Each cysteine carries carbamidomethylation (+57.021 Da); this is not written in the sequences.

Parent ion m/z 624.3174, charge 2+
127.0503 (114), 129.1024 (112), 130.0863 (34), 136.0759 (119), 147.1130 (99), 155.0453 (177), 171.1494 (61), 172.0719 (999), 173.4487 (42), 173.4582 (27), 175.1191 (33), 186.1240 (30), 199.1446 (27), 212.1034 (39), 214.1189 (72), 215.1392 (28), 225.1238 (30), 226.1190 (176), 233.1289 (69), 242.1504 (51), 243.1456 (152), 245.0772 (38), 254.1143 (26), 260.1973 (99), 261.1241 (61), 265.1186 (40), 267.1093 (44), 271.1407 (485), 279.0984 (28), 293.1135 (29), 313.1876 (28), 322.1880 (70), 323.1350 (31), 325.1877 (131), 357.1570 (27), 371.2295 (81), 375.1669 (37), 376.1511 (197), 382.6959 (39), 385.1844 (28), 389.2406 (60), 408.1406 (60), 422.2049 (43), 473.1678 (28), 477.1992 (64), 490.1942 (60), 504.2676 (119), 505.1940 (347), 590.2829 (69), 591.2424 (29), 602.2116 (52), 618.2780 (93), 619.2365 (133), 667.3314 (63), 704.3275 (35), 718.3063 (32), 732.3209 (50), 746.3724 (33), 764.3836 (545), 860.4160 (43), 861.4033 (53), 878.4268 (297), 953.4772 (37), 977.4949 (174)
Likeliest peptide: GNVVNPYDEIK [0.99]
Molecular formula: C55H86N14O19
Calculated monoisotopic mass: 1246.6194 Da
Matched intensity: 77%
Bonds covered: 9 of 10
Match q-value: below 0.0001
From protein: Methionine--tRNA ligase (metG, Q8RE57)
Protein positions: 304-314
Stretches of unproven order: G1-N2
What each peak is: 147.1130 = y1, 260.1973 = y2, 389.2406 = y3, 504.2676 = y4, 667.3314 = y5, 764.3836 = y6, 382.6959 = y6²⁺, 878.4268 = y7, 977.4949 = y8, 172.0719 = b2, 271.1407 = b3, 129.1024 = y1-H2O, 130.0863 = y1-NH3, 371.2295 = y3-H2O, 746.3724 = y6-H2O, 860.4160 = y7-H2O, 861.4033 = y7-NH3, 155.0453 = b2-NH3, 254.1143 = b3-NH3, 243.1456 = a3, 171.1494 = int. VV-CO, 186.1240 = int. NV-CO, 199.1446 = int. VV, 212.1034 = int. NP, 214.1189 = int. NV, 233.1289 = int. PY-CO, 245.0772 = int. DE, 261.1241 = int. PY, 279.0984 = int. YD, 313.1876 = int. NVV, 375.1669 = int. NPY, 376.1511 = int. PYD, 408.1406 = int. YDE, 490.1942 = int. NPYD, 505.1940 = int. PYDE, 618.2780 = int. PYDEI, 136.0759 = imm. Y

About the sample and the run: Organism of origin: Fusobacterium nucleatum subsp. nucleatum ATCC 23726. Sample conditions: strain: ATCC 23726; material: cells; genome: NZ_CP028109.1. The enzyme used for digestion was trypsin. Fragment spectra were generated by HCD and measured on Orbitrap Fusion.